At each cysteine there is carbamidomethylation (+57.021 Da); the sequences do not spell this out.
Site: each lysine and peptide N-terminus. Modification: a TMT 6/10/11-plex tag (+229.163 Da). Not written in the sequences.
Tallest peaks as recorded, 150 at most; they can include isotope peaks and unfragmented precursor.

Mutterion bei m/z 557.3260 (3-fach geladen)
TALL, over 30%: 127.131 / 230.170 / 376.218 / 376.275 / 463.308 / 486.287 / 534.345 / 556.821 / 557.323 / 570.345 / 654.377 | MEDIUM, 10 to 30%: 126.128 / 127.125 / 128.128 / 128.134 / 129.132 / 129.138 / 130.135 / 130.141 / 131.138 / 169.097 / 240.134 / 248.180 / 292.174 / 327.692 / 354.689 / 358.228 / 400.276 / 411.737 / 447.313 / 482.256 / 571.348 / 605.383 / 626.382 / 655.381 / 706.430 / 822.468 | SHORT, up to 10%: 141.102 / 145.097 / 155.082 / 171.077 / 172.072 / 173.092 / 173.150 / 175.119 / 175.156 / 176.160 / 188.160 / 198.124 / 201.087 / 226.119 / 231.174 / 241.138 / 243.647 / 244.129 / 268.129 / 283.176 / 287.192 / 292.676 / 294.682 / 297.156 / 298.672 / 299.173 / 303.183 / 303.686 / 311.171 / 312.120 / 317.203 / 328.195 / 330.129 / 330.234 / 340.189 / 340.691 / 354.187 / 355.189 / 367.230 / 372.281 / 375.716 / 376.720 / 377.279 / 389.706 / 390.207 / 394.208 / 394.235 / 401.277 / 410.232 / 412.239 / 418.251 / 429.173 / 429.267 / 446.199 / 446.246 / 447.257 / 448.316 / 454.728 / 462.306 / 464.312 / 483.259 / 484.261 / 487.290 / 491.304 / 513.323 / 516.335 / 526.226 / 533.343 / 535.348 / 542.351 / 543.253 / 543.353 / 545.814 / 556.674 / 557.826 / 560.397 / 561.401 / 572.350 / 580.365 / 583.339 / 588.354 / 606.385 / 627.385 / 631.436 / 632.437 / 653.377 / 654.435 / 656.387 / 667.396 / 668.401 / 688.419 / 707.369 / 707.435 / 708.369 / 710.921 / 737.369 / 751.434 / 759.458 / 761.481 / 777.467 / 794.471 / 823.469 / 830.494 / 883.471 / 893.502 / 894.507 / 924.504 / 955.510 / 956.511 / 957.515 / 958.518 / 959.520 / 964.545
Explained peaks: 376.275 y1 +K | 463.308 y2 +S | 534.345 y3 +A | 605.383 y4 +A | 706.430 y5 +T | 777.467 y6 +A | 358.228 b1 +Q | 429.267 b2 +A | 486.287 b3 +G | 583.339 b4 +P | 654.377 b5 +A | 751.434 b6 +P | 822.468 b7 +A | 893.502 b8 +A | 964.545 b9 +A | 516.335 y3-H2O | 588.354 y4-NH3 | 294.682 y4-NH3^2+ | 688.419 y5-H2O | 759.458 y6-H2O | 830.494 y7-H2O | 330.234 a1 | 626.382 a5 | 794.471 a7 | 557.323 parent^3+ | 141.102 internal-PA-CO | 145.097 internal-AT-CO | 155.082 internal-GP | 169.097 internal-PA | 173.092 internal-AT | 226.119 internal-AGP | 240.134 internal-APA | 244.129 internal-AAT | 297.156 internal-AGPA | 311.171 internal-APAA | 483.259 internal-PAAATA | 230.170 intact tag | 126.128 reporter | 127.125 reporter | 127.131 reporter | 128.128 reporter | 128.134 reporter | 129.132 reporter | 129.138 reporter | 130.135 reporter | 130.141 reporter | 131.138 reporter | 231.174 intact tag isotope | 241.138 internal-APA isotope | 377.279 y1 isotope | 464.312 y2 isotope | 484.261 internal-PAAATA isotope | 487.290 b3 isotope | 535.348 y3 isotope | 606.385 y4 isotope | 627.385 a5 isotope | 655.381 b5 isotope | 656.387 b5 2nd isotope | 707.435 y5 isotope | 823.469 b7 isotope | 894.507 b8 isotope
Call: QAGPAPAAATAASK (confidence 0.99)
PTMs: only the fixed ones
Calculated mass: 1668.9565 Da
Matched intensity: 61%
Backbone bonds with an ion: 13 of 13
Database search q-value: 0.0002
Protein match: Death-inducer obliterator 1 (DIDO1, Q9BTC0)
Residues: 613-626
Taxon: Homo sapiens
Measured neutral mass: 1668.956 Da
Order not shown by the fragments: none

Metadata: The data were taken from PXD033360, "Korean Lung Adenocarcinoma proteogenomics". Organism: Homo sapiens. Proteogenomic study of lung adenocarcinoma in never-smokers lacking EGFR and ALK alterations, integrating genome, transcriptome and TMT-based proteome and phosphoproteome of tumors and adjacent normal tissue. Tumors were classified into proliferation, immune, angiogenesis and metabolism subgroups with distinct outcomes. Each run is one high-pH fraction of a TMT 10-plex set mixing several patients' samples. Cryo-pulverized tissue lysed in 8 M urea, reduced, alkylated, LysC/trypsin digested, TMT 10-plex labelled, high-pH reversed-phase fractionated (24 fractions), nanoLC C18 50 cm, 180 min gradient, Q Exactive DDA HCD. Sample conditions: material: lung tissue; clinical group: never-smoker lung adenocarcinoma without EGFR or ALK alteration; extract: tryptic peptides, high-pH reversed-phase fraction, global proteome; fraction: 16. Protease: trypsin. MS instrument: Q Exactive | fragmentation: HCD.